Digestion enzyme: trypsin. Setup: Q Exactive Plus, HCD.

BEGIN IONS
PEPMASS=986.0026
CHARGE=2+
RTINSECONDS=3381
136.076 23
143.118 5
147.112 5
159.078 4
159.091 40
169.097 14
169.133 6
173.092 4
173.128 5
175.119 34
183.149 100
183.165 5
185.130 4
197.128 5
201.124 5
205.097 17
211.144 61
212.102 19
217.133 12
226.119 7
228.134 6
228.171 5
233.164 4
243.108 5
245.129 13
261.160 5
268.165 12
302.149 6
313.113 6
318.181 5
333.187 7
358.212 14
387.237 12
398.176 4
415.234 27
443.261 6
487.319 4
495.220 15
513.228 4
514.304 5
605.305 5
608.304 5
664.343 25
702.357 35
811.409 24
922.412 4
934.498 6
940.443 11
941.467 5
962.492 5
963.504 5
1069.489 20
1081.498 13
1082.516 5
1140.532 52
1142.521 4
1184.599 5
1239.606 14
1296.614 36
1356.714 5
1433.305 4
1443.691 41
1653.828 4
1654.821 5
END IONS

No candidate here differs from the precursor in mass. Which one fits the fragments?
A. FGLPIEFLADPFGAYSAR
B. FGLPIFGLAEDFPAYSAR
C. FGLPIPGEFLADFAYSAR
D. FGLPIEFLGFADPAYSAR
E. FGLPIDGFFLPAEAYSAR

Answer: B
The b and y ions that match come to 7 for A, 11 for B, 7 for C, 8 for D and 7 for E.

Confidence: secure, 99%
Fragment matches: 136.076 -> immonium Y, 175.119 -> y1, 205.097 -> b2, 268.165 -> internal-GLP, 318.181 -> b3, 333.187 -> y3, 358.212 -> internal-PIF, 387.237 -> a4, 415.234 -> b4, 664.343 -> y6, 811.409 -> y7, 1239.606 -> y11, 1296.614 -> y12, 1443.691 -> y13, 1653.828 -> y15, 1654.821 -> y15 13C